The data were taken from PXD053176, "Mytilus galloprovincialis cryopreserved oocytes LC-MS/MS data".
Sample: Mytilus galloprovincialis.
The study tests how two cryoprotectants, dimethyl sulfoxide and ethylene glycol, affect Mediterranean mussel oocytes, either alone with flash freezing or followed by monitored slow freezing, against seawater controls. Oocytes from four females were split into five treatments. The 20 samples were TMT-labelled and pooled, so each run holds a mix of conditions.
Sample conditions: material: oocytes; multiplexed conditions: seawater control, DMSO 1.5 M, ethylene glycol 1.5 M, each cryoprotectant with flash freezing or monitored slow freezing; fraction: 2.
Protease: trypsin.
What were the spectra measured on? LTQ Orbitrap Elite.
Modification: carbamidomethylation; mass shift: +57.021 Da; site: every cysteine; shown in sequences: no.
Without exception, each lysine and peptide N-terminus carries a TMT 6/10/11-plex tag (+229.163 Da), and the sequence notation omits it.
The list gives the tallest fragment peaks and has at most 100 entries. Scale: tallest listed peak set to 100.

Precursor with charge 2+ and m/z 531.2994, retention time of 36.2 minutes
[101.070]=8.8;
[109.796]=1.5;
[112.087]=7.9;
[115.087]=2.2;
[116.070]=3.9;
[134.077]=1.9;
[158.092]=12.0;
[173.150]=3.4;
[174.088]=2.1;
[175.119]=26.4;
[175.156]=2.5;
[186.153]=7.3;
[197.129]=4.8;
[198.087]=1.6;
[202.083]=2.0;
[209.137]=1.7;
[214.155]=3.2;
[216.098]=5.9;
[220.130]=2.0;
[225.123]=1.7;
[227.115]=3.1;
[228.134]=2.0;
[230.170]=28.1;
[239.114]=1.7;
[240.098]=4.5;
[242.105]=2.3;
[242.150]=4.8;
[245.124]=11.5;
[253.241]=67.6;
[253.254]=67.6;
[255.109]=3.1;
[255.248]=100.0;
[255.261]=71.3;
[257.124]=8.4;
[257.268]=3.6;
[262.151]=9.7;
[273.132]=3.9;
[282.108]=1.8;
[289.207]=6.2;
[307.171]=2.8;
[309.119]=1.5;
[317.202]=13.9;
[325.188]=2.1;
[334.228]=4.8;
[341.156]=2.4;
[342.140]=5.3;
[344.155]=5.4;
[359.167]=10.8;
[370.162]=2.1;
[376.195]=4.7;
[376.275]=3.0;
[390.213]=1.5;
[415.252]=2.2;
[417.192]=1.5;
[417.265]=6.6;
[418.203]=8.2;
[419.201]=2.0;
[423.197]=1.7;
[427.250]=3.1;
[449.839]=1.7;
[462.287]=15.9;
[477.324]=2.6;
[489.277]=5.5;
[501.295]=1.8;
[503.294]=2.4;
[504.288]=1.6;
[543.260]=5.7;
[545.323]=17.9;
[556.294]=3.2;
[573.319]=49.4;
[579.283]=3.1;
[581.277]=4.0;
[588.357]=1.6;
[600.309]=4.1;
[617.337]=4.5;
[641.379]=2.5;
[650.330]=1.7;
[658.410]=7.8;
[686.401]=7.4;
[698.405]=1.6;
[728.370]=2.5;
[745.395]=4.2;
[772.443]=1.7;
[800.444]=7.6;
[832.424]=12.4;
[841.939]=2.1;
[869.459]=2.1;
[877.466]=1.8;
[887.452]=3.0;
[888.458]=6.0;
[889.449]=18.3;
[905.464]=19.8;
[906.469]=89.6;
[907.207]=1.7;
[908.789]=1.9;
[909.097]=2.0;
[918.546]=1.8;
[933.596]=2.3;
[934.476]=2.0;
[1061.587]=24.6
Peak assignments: 175.12 is y1; 262.15 is y2; 376.20 is y3; 489.28 is y4; 617.34 is y5; 745.40 is y6; 317.20 is b1; 573.32 is b3; 686.40 is b4; 800.44 is b5; 158.09 is y1-NH3; 245.12 is y2-NH3; 359.17 is y3-NH3; 600.31 is y5-NH3; 728.37 is y6-NH3; 427.25 is b2-H2O; 556.29 is b3-NH3; 869.46 is b6-H2O; 289.21 is a1; 417.27 is a2; 545.32 is a3; 658.41 is a4; 1061.59 is prec; 101.07 is Q immonium; 112.09 is R-NH3 immonium; 230.17 is intact tag
Peptide: SQQINSR
Probability correct: 0.99
Other candidates: n/a
PTMs: only the fixed ones
Chemical formula: C40[13C]4H77N14[15N]O15
Calculated mass: 1060.5828 Da
Organism: Mytilus galloprovincialis
Residues the ladder does not order: none